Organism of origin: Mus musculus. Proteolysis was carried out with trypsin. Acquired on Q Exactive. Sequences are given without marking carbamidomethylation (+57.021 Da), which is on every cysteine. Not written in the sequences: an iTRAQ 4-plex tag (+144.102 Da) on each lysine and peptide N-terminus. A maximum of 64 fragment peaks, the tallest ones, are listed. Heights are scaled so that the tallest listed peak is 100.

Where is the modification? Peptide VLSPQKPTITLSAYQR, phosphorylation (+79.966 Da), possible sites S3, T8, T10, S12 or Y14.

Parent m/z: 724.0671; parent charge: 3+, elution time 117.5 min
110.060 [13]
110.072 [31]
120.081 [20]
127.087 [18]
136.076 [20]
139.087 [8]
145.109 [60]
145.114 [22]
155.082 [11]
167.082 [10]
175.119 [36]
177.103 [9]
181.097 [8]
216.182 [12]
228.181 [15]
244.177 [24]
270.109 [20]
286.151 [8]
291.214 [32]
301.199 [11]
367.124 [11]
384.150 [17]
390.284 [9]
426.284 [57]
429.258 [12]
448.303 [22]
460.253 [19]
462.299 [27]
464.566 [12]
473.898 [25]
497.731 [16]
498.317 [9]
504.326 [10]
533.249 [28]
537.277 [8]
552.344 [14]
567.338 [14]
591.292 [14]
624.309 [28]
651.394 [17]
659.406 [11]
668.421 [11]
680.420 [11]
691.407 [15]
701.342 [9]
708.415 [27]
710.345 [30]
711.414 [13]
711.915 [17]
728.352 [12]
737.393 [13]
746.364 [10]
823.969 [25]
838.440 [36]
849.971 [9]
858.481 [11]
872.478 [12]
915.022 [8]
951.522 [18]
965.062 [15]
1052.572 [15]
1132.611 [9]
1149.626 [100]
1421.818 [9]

S3 is the modified position, so the peptide reads VLS(+79.97)PQKPTITLSAYQR. The ion evidence from y(13)++ at 823.969, y(9)+ at 1052.572 and y(10)+ at 1149.626 matches a modified S3 and not a modification on T8. What is seen for y(13)++ at 823.969, y(7)+ at 838.440 and y(10)+ at 1149.626 fits S3 and does not fit T10. Take y(5)+ at 624.309, y(7)+ at 838.440 and y(10)+ at 1149.626: this evidence fits S3 and not S12.

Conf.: 99%
Ions assigned: 136.076 -> imm(Y), 145.109 -> whole tag, 175.119 -> y(1)+, 216.182 -> a(1)+, 244.177 -> b(1)+, 286.151 -> y(2)-NH3+, 426.284 -> b(3)-H3PO4+, 462.299 -> b(6)-H3PO4++, 498.317 -> internal PQK, 537.277 -> y(4)+, 624.309 -> y(5)+, 651.394 -> b(5)-H3PO4+, 668.421 -> b(10)-H3PO4++, 691.407 -> prec-H3PO4+++, 711.414 -> y(11)++, 711.915 -> y(11)++ 13C, 737.393 -> y(6)+, 823.969 -> y(13)++, 838.440 -> y(7)+, 858.481 -> y(14)-H3PO4++, 915.022 -> y(15)-H3PO4++, 951.522 -> y(8)+, 1052.572 -> y(9)+, 1149.626 -> y(10)+, 1421.818 -> y(11)+